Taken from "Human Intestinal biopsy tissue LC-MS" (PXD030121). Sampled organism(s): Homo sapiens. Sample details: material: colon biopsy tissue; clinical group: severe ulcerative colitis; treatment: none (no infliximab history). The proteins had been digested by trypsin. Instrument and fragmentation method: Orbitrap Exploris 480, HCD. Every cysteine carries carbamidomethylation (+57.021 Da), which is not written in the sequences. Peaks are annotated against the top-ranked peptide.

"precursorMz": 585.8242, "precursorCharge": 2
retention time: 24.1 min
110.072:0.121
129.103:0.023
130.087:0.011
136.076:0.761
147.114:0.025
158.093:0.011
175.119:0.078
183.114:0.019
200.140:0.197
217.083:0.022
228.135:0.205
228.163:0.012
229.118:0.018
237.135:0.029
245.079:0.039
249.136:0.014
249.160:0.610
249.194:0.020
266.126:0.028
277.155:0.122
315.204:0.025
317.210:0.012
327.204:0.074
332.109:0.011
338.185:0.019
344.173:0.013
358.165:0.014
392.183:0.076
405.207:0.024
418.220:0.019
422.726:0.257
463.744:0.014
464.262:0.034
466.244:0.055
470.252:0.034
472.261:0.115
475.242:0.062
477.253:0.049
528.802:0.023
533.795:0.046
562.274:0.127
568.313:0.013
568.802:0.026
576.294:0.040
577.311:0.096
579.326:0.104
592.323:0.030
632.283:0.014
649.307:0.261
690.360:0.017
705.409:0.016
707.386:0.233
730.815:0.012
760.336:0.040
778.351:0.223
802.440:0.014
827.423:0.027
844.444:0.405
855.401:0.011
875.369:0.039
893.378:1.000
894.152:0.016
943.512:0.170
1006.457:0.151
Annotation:
ion	m/z
immonium H	110.072
immonium Y	136.076
y1-NH3+	158.093
y1+	175.119
a2+	200.140
b2+	228.135
int(VH)	237.135
int(HQ)	266.126
b3+	327.204
y2+	338.185
y6++	422.726
y7-NH3++	463.744
b4+	464.262
y3+	466.244
y7++	472.261
y8++	528.802
precursor-NH3++	577.311
y4+	579.326
b5+	592.323
y5-NH3+	690.360
b6+	705.409
y5+	707.386
y6-NH3+	827.423
y6+	844.444
y7+	943.512
ID: NLVHQIQYR (99%)
Precursor error: +2.8 ppm
Intensity explained: 49%
Bond coverage: 8 of 8
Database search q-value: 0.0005
Source protein: Scavenger receptor cysteine-rich type 1 protein M130 (CD163, Q86VB7)
Species: Homo sapiens
Observed mass: 1169.634 Da